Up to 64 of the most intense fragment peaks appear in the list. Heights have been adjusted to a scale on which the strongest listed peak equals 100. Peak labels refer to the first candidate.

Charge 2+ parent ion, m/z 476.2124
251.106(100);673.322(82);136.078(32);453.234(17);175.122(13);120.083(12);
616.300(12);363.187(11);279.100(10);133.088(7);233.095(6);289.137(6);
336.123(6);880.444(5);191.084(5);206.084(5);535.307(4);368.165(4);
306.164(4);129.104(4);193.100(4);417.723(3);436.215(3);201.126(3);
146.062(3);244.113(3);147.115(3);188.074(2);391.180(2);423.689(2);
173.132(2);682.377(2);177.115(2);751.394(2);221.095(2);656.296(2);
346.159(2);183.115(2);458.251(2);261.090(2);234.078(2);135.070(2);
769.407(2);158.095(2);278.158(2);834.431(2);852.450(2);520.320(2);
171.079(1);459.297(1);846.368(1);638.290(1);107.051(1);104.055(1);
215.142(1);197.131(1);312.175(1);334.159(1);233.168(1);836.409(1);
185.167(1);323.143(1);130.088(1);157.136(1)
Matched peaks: y1 +R (175.122); y2 +M (306.164); y3 +F (453.234); y4 +Y (616.300); y5 +G (673.322); b2 +DY (279.100); b3 +G (336.123); y1-NH3 (158.095); y2-NH3 (289.137); y5-NH3 (656.296); b2-H2O (261.090); a2 (251.106); int(YG-CO) (193.100); int(YG) (221.095); int(GYF) (368.165); imm M (104.055); imm F (120.083); imm Y (136.078)
Peptide call: DYGYFMR
Confidence in the match: very strong
Elemental formula: C44H58N10O12S | Calculated monoisotopic mass: 950.3956 Da | Error: +15.3 ppm | Share of listed intensity explained: 73% | Precursor neutral mass: 950.410 Da | Residues the ladder does not order: D1-Y2

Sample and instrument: Enzyme used for proteolysis: trypsin. Fragmentation was carried out by HCD, with Q Exactive HF-X as the instrument.